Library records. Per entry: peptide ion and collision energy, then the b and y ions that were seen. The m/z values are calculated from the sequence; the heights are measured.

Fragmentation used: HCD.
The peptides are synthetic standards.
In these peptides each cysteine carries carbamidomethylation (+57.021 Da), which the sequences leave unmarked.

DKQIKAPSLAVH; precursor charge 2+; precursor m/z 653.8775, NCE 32
(156.0768,100%) "y1"
(244.1292,11%) "b2"
(255.1452,16%) "y2"
(326.1823,6%) "y3"
(372.1878,19%) "b3"
(439.2664,2%) "y4"
(468.2873,5%) "y9(2+)"
(485.2718,13%) "b4"
(491.2900,2%) "b9(2+)"
(526.2984,1%) "y5"
(526.8086,3%) "b10(2+)"
(532.3166,5%) "y10(2+)"
(596.3641,8%) "y11(2+)"
(613.3668,5%) "b5"
(623.3511,20%) "y6"
(684.4039,11%) "b6"
(694.3882,16%) "y7"
(822.4832,19%) "y8"
(935.5673,12%) "y9"
(981.5728,2%) "b9"
(1052.6099,8%) "b10"
(1063.6259,2%) "y10"
(1151.6783,16%) "b11"

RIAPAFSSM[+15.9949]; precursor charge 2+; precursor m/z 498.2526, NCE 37
(166.0532,100%) "y1"
(219.6448,2%) "b4(2+)"
(253.0853,45%) "y2"
(270.1924,4%) "b2"
(340.1173,6%) "y3"
(341.2296,24%) "b3"
(438.2823,2%) "b4"
(487.1857,1%) "y4"
(509.3195,56%) "b5"
(655.2756,2%) "y6"
(656.3879,37%) "b6"
(743.4199,20%) "b7"
(830.4519,10%) "b8"

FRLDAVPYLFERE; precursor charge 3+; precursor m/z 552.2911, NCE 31
(148.0604,4%) "y1"
(290.6399,2%) "y4(2+)"
(302.1661,2%) "b5(2+)"
(304.1616,6%) "y2"
(347.1819,2%) "y5(2+)"
(351.7003,2%) "b6(2+)"
(400.2267,8%) "b7(2+)"
(433.2041,12%) "y3"
(477.2400,51%) "y7(2+)"
(532.2878,18%) "b4"
(580.2725,59%) "y4"
(603.3250,70%) "b5"
(693.3566,62%) "y5"
(702.3933,100%) "b6"
(856.4199,33%) "y6"
(953.4727,44%) "y7"
(962.5094,16%) "b8"
(1075.5935,2%) "b9"

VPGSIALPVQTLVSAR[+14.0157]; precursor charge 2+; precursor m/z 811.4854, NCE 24
(189.1346,1%) "y1"
(197.1284,2%) "b2"
(254.1499,1%) "b3"
(341.1819,5%) "b4"
(347.2037,3%) "y3"
(446.2722,1%) "y4"
(454.2660,12%) "b5"
(492.7955,1%) "y9(2+)"
(525.3031,14%) "b6"
(549.3375,2%) "y10(2+)"
(638.3872,47%) "b7"
(660.4039,2%) "y6"
(761.9512,31%) "y15(2+)"
(788.4625,3%) "y7"
(834.5084,2%) "b9"
(887.5309,2%) "y8"
(984.5837,100%) "y9"
(1097.6677,18%) "y10"
(1168.7048,23%) "y11"
(1275.7671,1%) "b13"
(1281.7889,4%) "y12"
(1425.8424,4%) "y14"

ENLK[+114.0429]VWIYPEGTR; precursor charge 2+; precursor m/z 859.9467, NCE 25
(175.1190,1%) "y1"
(244.0928,8%) "b2"
(333.1881,4%) "y3"
(357.1768,4%) "b3"
(462.2307,2%) "y4"
(559.2834,43%) "y5"
(599.3148,12%) "b4"
(681.8619,9%) "y10(2+)"
(698.3832,23%) "b5"
(722.3468,57%) "y6"
(738.4039,13%) "y11(2+)"
(795.4254,2%) "y12(2+)"
(835.4308,29%) "y7"
(884.4625,8%) "b6"
(997.5466,16%) "b7"
(1021.5101,100%) "y8"
(1120.5786,58%) "y9"
(1160.6099,12%) "b8"
(1362.7164,10%) "y10"
(1475.8005,2%) "y11"